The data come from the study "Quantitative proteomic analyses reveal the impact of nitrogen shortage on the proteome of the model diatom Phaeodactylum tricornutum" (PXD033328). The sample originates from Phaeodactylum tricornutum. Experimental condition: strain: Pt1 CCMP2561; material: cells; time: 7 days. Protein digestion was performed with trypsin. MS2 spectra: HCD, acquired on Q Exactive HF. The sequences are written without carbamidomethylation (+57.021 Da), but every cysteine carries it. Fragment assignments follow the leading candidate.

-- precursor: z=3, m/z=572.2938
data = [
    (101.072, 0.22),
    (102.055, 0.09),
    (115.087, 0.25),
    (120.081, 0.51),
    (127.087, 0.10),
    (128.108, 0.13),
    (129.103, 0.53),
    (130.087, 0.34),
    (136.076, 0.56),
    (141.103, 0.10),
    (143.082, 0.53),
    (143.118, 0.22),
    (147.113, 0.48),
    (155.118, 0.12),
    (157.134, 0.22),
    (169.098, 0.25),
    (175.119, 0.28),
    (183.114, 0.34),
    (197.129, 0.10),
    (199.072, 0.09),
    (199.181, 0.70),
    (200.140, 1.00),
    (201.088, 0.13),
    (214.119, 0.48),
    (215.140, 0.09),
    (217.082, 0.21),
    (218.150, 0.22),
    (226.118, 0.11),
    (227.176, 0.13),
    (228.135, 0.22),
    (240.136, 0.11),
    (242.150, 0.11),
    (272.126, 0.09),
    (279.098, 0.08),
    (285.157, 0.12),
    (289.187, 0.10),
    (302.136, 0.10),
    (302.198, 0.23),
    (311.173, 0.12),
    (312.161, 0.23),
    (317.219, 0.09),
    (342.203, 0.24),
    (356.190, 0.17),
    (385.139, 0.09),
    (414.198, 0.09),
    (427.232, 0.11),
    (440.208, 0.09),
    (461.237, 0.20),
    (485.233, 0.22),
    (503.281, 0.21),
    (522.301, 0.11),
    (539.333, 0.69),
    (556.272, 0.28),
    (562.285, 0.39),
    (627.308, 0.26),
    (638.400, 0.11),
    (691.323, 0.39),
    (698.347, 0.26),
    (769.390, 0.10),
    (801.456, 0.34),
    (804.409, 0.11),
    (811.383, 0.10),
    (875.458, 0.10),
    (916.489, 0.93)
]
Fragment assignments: {"200.140": "y2-H2O", "129.103": "y1-H2O", "143.082": "b2", "147.113": "y1", "214.119": "b3", "562.285": "y6", "691.323": "y7", "130.087": "y1-NH3", "556.272": "b7", "627.308": "b8", "698.347": "b9", "115.087": "a2", "218.150": "y2", "485.233": "b6", "461.237": "y5", "285.157": "int AAAA", "804.409": "y8", "289.187": "y3", "769.390": "b10", "875.458": "y9", "272.126": "int AAE", "414.198": "b5", "102.055": "imm E"}
Assignment: AAAEAAAAAAAAIETGDAAK, firm, 99%
Chemical formula: C71H119N21O28
Theoretical neutral mass: 1713.8533 Da
Precursor mass error: +3.6 ppm
Intensity explained: 42%
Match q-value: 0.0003
Taxon: Phaeodactylum tricornutum
Order not fixed by the main ion series: E4-A5, G16-D17
Probably co-isolated: IIDYVPIGPR (2+, m/z 571.83): y1 175.119, b2 227.176, b3 342.203, y5 539.333, y6 638.400, y8 916.489